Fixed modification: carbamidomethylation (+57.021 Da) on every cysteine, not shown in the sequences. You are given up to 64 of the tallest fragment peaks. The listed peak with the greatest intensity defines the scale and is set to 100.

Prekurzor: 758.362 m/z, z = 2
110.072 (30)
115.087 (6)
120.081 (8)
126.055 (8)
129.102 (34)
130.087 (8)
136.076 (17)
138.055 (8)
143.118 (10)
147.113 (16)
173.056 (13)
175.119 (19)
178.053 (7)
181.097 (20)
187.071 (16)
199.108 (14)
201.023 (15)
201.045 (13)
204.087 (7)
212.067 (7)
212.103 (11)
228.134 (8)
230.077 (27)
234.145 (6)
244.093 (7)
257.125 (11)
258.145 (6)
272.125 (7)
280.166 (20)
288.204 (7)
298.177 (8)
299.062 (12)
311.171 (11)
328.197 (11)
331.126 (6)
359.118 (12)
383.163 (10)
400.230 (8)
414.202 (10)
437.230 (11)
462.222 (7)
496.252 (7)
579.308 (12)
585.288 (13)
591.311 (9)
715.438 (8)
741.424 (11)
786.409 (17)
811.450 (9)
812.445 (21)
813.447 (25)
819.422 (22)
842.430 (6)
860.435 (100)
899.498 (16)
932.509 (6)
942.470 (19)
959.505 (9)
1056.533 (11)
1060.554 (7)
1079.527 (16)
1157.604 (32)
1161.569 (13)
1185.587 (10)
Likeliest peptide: DGGEPTVPSTIADEK [99%]
Calculated mass: 1514.7100 Da
Matched intensity: 41%
Bond coverage: 8 of 14
Taxon: Tenebrio molitor
Neutral mass: 1514.709 Da
Fragment ions: 129.102 -> y1-H2O+; 130.087 -> y1-NH3+; 147.113 -> y1+; 173.056 -> b2+; 212.067 -> b3-H2O+; 230.077 -> b3+; 244.093 -> int GGE; 258.145 -> y2-H2O+; 280.166 -> int PTV-H2O; 298.177 -> int PTV; 331.126 -> a4+; 359.118 -> b4+; 462.222 -> y4+; 579.308 -> y11++; 585.288 -> int PSTIAD; 842.430 -> y8-H2O+; 860.435 -> y8+; 942.470 -> y9-NH3+; 959.505 -> y9+; 1060.554 -> y10+; 1157.604 -> y11+

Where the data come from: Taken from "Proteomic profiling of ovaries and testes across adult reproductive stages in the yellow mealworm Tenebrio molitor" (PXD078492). The analysed material came from Tenebrio molitor. The sample: material: ovary; time: 1 days post-eclosion. Digestion enzyme: trypsin. Recorded with HCD fragmentation (instrument: Q Exactive HF).